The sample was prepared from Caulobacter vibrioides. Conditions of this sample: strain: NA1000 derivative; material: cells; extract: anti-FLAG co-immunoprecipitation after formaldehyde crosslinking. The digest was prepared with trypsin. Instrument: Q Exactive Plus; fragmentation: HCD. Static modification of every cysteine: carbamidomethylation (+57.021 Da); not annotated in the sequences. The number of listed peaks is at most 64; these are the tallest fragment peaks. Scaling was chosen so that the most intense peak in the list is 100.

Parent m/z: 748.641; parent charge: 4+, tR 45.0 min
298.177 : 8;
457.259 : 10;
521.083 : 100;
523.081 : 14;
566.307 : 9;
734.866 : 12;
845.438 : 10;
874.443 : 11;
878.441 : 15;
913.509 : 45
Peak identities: 913.509 -> y8, 457.259 -> y8²⁺, 734.866 -> y13²⁺, 878.441 -> y16²⁺ +SLS, 298.177 -> int SPL
Suggested sequence: KIAM(ox)HVAATSPLSLSPDDLDPAAIEREK
ID confidence: 0.60